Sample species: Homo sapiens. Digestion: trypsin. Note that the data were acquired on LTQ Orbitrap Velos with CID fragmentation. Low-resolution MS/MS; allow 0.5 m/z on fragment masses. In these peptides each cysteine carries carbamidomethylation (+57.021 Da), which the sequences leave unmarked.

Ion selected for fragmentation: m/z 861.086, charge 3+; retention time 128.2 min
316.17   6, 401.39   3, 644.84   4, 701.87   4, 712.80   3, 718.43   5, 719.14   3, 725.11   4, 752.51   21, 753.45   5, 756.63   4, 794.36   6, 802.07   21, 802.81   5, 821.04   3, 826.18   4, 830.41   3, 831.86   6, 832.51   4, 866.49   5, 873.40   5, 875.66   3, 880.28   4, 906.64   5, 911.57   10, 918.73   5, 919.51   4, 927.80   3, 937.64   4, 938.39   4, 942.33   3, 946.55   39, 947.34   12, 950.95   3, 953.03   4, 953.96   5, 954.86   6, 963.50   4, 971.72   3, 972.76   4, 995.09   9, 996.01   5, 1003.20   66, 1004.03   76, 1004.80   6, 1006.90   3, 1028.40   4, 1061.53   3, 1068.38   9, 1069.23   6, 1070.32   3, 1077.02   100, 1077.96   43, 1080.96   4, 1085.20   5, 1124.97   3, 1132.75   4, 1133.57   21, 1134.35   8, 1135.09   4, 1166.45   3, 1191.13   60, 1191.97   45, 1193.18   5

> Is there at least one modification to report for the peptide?
Yes, a heavy SILAC label on R16 and a heavy SILAC label on K21.

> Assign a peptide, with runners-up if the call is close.
SLDLFNCEVTNLNDYR(+10)ESVFK(+8), probability 0.99

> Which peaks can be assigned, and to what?
1077.02 → y17++
1003.20 → y16++
1191.13 → y19++
946.55 → y7
1133.57 → y18++
752.51 → y12++
802.07 → y13++
1068.38 → y17-H2O++ or y17-NH3++
316.17 → b3
866.49 → y14++
701.87 → y11++
644.84 → y10++